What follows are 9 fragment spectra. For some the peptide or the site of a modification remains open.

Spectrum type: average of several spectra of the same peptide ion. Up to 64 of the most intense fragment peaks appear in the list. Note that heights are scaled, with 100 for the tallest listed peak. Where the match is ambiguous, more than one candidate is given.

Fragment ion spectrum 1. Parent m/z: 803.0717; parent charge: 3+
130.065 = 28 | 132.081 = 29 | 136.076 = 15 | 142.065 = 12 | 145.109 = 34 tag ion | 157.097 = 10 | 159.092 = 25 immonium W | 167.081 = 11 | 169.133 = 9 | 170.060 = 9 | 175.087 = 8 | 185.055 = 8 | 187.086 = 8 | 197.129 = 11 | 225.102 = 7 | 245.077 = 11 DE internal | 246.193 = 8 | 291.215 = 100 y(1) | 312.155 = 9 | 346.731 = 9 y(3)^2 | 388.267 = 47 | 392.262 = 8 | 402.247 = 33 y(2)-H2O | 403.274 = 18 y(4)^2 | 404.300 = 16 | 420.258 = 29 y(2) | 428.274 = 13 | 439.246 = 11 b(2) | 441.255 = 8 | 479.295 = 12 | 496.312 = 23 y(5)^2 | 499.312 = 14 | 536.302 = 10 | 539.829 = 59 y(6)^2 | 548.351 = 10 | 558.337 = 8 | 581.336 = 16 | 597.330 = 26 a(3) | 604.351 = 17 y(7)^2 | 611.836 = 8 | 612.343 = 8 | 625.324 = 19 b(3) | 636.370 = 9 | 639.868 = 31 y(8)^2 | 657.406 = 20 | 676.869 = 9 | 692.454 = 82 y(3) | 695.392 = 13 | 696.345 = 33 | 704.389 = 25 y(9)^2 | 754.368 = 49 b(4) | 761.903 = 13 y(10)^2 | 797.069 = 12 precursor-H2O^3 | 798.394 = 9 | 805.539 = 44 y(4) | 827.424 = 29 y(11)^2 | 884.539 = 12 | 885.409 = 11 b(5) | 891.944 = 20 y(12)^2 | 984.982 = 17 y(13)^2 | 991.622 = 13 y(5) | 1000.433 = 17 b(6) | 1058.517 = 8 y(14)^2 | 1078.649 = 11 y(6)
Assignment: (+144.10)-FFWEMDEAESWIK(+144.10)EK(+144.10)
Match confidence: 0.99
Runners-up: nothing close
PTMs: an iTRAQ 4-plex tag on the N-terminus, an iTRAQ 4-plex tag on K13 and an iTRAQ 4-plex tag on K15
Chemical formula: C105[13C]9H163N22[15N]3O30S
Theoretical neutral mass: 2406.1931 Da
Intensity explained: 63%
Order not shown by the fragments: none

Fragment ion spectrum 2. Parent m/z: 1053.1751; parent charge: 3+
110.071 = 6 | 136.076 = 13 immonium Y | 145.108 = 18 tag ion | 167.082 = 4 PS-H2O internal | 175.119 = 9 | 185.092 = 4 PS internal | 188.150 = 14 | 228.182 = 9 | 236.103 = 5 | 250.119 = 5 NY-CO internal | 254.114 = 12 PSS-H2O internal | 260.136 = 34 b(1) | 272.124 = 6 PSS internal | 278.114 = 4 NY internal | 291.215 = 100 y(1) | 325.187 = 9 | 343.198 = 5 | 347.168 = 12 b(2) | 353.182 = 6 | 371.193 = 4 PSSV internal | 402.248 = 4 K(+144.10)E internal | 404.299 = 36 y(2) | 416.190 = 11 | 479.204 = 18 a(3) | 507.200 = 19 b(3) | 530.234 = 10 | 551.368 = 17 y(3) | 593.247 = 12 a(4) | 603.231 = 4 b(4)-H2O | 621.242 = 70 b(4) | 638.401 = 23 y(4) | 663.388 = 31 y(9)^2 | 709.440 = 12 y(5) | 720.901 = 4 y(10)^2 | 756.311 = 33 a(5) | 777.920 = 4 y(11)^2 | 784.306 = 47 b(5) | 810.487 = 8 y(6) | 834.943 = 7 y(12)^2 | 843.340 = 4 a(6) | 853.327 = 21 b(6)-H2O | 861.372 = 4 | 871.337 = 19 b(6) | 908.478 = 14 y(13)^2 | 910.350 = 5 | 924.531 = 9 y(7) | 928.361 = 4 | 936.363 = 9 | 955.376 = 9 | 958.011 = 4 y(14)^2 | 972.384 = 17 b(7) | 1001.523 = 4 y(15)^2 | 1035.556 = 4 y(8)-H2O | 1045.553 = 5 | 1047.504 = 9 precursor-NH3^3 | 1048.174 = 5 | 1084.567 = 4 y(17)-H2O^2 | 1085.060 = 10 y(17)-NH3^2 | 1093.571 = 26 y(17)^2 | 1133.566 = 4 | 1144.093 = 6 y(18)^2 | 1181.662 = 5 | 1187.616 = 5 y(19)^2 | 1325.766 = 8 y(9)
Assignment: (+144.10)-DSC(+57.02)NYSTPSSVFNNDK(+144.10)ENTASFIK(+144.10)
Match confidence: 0.99
Runners-up: nothing close
PTMs: an iTRAQ 4-plex tag on the N-terminus, carbamidomethylation on C3, an iTRAQ 4-plex tag on K16 and an iTRAQ 4-plex tag on K24
Chemical formula: C127[13C]9H209N34[15N]3O47S
Theoretical neutral mass: 3156.5035 Da
Intensity explained: 85%
Order not shown by the fragments: P8-S9, K16-E17

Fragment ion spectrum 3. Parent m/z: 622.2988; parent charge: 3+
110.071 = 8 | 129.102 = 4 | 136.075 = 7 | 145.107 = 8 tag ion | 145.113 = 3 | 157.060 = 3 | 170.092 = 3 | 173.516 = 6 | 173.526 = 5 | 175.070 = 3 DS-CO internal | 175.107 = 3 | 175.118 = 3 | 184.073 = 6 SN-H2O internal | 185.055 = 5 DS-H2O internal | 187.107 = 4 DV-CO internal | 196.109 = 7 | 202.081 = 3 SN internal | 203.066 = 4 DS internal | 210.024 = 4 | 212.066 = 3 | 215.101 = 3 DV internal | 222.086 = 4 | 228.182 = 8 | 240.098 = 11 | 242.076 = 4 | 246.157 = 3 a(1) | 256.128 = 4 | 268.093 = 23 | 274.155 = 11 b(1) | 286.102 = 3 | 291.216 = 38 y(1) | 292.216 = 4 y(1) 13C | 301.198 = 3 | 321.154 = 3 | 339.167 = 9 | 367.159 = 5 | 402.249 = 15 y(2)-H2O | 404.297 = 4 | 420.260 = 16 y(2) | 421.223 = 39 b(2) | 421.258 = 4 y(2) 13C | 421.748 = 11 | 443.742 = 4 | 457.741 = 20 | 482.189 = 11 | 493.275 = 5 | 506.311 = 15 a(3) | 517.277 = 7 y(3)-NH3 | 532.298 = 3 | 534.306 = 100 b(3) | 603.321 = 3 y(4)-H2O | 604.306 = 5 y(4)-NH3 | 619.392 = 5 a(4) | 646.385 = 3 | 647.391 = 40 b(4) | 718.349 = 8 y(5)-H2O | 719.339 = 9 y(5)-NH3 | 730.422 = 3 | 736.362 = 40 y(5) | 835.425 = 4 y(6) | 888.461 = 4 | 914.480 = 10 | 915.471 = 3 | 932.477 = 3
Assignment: (+144.10)-EFIITS(+79.97)DVDSNEK(+144.10)
Match confidence: 0.75
Runners-up: (+144.10)-EFIIT(+79.97)SDVDSNEK(+144.10) [0.25]
Too few site-determining ions to place the modification firmly.

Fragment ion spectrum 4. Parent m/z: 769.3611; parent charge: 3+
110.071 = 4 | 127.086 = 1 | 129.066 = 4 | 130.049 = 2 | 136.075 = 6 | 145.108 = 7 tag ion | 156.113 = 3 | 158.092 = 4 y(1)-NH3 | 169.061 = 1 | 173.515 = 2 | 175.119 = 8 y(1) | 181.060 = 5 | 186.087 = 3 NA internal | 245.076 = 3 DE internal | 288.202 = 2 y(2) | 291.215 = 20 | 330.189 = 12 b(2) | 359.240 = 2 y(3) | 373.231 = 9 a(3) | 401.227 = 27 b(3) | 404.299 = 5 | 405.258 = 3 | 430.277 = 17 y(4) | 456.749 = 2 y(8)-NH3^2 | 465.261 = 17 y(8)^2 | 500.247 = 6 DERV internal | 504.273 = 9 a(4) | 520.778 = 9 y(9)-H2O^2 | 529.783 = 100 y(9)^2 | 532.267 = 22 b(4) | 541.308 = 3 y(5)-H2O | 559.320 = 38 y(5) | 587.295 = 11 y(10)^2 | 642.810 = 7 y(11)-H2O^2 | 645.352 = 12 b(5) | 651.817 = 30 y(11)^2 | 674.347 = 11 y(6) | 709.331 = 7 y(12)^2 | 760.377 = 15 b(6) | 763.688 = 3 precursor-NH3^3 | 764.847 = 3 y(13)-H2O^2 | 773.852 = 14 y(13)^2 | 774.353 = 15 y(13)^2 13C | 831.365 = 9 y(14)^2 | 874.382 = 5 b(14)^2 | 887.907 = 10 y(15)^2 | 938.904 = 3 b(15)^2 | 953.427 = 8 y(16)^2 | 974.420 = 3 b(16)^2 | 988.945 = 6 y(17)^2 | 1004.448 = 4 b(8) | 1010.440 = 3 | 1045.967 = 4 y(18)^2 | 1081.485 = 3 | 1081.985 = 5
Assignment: (+144.10)-ANAMLDEDEDERVDEAALR
Match confidence: 0.99
Runners-up: nothing close
PTMs: an iTRAQ 4-plex tag on the N-terminus
Chemical formula: C90[13C]3H152N27[15N]O38S
Theoretical neutral mass: 2305.0614 Da
Intensity explained: 88%
Order not shown by the fragments: R12-V13

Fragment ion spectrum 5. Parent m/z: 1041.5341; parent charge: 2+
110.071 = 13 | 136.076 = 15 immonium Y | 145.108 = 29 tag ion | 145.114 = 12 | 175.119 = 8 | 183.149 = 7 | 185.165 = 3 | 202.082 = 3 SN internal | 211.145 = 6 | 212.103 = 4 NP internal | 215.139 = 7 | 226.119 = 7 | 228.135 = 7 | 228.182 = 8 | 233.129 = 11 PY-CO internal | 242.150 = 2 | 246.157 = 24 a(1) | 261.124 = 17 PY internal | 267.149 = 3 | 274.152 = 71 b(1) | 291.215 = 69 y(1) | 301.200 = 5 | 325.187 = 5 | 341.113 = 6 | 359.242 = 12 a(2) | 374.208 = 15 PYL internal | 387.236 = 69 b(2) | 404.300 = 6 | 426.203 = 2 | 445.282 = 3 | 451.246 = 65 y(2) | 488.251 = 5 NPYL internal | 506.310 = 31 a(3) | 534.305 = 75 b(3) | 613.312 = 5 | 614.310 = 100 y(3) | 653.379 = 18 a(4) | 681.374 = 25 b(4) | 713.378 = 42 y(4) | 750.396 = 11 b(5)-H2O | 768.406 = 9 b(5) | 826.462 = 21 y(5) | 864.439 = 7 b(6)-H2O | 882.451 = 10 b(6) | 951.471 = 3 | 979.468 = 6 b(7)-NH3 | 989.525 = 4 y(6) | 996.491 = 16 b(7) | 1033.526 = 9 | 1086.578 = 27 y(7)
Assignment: (+144.10)-EIFFSNNPYLVYC(+57.02)K(+144.10)
Match confidence: 0.99
Runners-up: nothing close
PTMs: an iTRAQ 4-plex tag on the N-terminus, carbamidomethylation on C13 and an iTRAQ 4-plex tag on K14
Chemical formula: C93[13C]6H144N20[15N]2O25S
Theoretical neutral mass: 2081.0536 Da
Intensity explained: 86%
Order not shown by the fragments: none

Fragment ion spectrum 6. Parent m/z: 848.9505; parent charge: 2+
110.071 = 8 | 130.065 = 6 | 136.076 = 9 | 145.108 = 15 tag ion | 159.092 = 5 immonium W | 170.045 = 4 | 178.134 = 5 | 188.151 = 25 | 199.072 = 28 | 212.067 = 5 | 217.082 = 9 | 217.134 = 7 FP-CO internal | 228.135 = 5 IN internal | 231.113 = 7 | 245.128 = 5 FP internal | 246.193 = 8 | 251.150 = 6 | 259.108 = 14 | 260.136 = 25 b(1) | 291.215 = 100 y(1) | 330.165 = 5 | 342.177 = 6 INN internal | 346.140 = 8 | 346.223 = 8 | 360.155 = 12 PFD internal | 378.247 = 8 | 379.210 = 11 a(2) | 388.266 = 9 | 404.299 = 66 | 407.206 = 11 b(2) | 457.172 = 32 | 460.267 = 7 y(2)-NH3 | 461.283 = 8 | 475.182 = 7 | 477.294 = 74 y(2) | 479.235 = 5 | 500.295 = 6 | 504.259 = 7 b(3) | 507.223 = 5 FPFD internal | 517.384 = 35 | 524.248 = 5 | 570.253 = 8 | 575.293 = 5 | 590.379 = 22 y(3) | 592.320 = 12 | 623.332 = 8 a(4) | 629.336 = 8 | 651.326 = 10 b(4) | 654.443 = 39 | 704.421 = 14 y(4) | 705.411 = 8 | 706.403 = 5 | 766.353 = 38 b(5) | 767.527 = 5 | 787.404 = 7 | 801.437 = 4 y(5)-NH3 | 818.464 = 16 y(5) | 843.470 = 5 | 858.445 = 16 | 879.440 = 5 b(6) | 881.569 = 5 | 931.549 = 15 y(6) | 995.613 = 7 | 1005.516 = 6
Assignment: (+144.10)-DFPFDINNLWK(+144.10)
Match confidence: 0.99
Runners-up: nothing close
PTMs: an iTRAQ 4-plex tag on the N-terminus and an iTRAQ 4-plex tag on K11
Chemical formula: C76[13C]6H117N17[15N]2O20
Theoretical neutral mass: 1695.8864 Da
Intensity explained: 48%
Order not shown by the fragments: none

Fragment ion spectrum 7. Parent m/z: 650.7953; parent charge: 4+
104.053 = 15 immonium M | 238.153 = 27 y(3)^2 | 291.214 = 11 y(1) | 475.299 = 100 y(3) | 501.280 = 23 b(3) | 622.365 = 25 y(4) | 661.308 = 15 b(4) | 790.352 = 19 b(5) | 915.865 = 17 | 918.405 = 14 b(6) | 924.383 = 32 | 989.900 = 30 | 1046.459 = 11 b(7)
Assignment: (+144.10)-ENLC(+57.02)EQQNNDETNNMFPSK(+144.10)
Match confidence: 0.90
Runners-up: nothing close
PTMs: an iTRAQ 4-plex tag on the N-terminus, carbamidomethylation on C4 and an iTRAQ 4-plex tag on K19
Chemical formula: C100[13C]6H166N30[15N]2O40S2
Theoretical neutral mass: 2599.1523 Da
Intensity explained: 77%
Order not shown by the fragments: E1-L3, N8-M15, P17-S18

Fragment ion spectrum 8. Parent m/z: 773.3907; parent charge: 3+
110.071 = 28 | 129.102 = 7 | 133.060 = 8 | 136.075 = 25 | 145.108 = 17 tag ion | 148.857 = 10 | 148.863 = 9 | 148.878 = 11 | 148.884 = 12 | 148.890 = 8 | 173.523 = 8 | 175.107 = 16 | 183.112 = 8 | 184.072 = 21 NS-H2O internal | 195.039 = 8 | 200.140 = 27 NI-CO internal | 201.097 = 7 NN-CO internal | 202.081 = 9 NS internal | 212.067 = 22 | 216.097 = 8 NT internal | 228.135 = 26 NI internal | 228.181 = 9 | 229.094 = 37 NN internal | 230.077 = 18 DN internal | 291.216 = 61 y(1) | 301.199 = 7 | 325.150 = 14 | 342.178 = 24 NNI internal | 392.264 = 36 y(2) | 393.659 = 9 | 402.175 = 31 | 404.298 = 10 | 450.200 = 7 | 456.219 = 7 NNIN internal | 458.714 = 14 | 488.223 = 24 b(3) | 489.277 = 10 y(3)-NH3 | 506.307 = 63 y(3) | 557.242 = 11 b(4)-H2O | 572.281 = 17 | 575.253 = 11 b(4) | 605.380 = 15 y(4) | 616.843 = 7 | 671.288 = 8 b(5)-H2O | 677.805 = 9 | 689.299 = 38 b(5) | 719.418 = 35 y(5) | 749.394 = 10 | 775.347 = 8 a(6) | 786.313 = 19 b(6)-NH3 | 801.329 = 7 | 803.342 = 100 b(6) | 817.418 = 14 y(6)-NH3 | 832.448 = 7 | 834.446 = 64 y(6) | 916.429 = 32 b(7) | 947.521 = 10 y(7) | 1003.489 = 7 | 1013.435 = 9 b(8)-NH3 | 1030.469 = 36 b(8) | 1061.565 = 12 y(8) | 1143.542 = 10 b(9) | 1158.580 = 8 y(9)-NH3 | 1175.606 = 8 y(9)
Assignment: (+144.10)-DNNSNNININNIDNVNTK(+144.10)
Match confidence: 0.99
Runners-up: nothing close
PTMs: an iTRAQ 4-plex tag on the N-terminus and an iTRAQ 4-plex tag on K18
Chemical formula: C88[13C]6H156N30[15N]2O36
Theoretical neutral mass: 2317.1502 Da
Intensity explained: 71%
Order not shown by the fragments: D1-N3

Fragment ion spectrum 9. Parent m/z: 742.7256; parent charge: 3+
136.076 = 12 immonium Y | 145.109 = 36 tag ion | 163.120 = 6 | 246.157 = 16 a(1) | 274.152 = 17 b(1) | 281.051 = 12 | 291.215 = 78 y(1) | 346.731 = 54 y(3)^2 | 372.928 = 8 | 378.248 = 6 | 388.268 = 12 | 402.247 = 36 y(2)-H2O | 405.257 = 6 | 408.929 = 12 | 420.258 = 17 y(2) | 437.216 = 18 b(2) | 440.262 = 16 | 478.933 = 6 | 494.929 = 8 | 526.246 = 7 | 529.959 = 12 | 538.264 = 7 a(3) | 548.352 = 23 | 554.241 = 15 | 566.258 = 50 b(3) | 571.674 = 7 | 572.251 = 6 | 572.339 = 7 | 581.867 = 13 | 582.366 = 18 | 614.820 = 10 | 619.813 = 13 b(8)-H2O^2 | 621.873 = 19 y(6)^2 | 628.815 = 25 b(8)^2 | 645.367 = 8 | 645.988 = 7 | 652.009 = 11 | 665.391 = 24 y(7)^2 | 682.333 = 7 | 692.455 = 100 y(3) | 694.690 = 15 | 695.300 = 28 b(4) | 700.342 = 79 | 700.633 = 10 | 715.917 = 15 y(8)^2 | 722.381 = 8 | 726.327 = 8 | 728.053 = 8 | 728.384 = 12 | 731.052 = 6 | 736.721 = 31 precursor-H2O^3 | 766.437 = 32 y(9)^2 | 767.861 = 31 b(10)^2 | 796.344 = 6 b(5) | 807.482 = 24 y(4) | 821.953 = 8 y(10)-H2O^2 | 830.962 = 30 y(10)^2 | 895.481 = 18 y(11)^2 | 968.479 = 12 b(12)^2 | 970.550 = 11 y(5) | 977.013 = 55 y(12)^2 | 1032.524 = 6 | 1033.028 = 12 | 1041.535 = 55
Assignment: (+144.10)-EYEETTSK(+144.10)YDK(+144.10)EK(+144.10)
Match confidence: 0.99
Runners-up: nothing close
PTMs: an iTRAQ 4-plex tag on the N-terminus, an iTRAQ 4-plex tag on K8, an iTRAQ 4-plex tag on K11 and an iTRAQ 4-plex tag on K13
Chemical formula: C87[13C]12H156N20[15N]4O33
Theoretical neutral mass: 2225.1551 Da
Intensity explained: 64%
Order not shown by the fragments: none

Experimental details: Species: Plasmodium falciparum. The fragments were produced by HCD.